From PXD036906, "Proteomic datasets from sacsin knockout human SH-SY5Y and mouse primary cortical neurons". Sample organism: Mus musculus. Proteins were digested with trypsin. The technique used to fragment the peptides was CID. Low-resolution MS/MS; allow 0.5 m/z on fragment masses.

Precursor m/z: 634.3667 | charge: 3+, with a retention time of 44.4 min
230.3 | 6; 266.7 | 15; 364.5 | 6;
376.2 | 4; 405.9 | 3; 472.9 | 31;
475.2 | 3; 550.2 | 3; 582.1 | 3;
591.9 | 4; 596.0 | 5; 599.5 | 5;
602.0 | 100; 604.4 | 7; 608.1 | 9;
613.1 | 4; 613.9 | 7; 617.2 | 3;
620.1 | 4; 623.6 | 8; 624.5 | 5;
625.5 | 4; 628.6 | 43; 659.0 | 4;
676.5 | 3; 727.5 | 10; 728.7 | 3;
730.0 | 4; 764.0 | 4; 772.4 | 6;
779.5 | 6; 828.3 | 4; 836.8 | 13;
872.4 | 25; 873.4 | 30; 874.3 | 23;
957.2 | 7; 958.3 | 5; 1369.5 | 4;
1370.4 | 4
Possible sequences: {"(+229.16)-NGALGSVESLPDRK(+229.16)": 0.90}
Molecular formula: C76[13C]8H143N21[15N]2O26
Mass error: -0.1 ppm
Matched intensity: 29%
Bonds covered: 6 of 13
Peak labels: 266.7 [y2++], 376.2 [y1], 405.9 [b7-H2O++], 472.9 [y6++], 628.6 [precursor-H2O+++], 659.0 [y10++], 676.5 [b12-H2O++], 727.5 [y4-NH3], 728.7 [y4-NH3 isotope], 779.5 [y13++], 828.3 [b7]